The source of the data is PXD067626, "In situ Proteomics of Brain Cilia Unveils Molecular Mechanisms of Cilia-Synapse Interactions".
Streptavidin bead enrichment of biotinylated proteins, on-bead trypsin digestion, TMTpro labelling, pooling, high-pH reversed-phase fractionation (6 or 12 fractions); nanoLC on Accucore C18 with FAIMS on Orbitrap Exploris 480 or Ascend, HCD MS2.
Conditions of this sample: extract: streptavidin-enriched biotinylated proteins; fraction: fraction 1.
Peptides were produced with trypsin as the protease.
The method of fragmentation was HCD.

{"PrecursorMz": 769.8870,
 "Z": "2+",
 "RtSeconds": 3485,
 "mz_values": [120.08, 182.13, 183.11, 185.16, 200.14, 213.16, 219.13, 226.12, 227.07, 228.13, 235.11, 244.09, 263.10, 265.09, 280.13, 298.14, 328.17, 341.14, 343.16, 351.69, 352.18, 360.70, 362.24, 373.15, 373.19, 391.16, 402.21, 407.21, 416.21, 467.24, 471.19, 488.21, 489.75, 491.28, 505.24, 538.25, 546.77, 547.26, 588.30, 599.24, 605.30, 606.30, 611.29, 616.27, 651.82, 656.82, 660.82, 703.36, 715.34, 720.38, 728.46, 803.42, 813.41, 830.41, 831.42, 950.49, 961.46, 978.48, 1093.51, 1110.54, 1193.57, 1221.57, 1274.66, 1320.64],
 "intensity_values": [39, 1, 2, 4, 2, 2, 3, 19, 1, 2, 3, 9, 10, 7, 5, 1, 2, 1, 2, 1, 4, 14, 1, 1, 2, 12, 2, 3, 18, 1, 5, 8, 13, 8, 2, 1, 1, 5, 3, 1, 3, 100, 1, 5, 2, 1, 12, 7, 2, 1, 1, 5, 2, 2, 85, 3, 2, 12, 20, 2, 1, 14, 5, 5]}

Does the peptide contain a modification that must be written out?
Yes. To be listed: a TMTpro tag on the N-terminus.

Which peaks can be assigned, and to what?
219.13 y2 +IS
362.24 b1 +(tmtpro)-G
491.28 b2 +E
606.30 b3 +D
703.36 b4 +P
831.42 b5 +Q
978.48 b6 +F
1093.51 b7 +D
1221.57 b8 +Q
1320.64 b9 +V
588.30 b3-H2O
813.41 b5-H2O
961.46 b6-NH3
803.42 a5
950.49 a6
1193.57 a8
185.16 int. VI-CO
200.14 int. QV-CO
213.16 int. VI
226.12 int. PQ
228.13 int. QV
235.11 int. FD-CO
244.09 int. DQ
263.10 int. FD
341.14 int. DPQ
343.16 int. DQV
373.19 int. PQF
391.16 int. QFD
488.21 int. DPQF
616.27 int. PQFDQ
715.34 int. PQFDQV
120.08 imm F

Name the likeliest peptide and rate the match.
(tmtpro)-GEDPQFDQVIS (confidence 0.99)

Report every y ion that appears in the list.
y2.